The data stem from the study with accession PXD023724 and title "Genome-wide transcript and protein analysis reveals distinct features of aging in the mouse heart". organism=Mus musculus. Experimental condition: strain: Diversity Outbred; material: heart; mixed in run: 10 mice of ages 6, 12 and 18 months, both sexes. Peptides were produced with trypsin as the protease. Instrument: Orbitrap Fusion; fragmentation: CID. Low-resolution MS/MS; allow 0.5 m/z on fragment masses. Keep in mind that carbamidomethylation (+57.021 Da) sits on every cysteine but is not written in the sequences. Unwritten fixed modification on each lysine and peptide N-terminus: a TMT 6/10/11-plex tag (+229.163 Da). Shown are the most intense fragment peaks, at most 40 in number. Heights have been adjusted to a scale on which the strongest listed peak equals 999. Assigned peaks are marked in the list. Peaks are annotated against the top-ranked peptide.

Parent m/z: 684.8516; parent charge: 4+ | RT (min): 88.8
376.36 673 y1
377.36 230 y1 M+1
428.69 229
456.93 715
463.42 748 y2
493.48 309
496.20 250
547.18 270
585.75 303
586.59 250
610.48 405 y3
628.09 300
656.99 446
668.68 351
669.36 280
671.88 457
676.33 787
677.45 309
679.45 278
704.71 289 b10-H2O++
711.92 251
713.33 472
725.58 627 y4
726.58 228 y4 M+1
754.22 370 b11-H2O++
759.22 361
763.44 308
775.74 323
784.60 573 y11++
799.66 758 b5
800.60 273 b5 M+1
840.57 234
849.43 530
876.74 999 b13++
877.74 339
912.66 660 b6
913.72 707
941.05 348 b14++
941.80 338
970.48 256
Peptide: ELQAQLQEQQVQVEMDM(ox)SK (fairly confident, 95%); else ELQAQLQEQQVQVEM(ox)DMSK (doubtful, 5%)
Localization is not certain.
Calculated monoisotopic mass: 2735.3876 Da
Error: -3.7 ppm
Bond coverage: 9 of 18
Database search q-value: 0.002
Precursor neutral mass: 2735.377 Da
Residues the ladder does not order: E1-Q5, Q7-E8, Q9-V13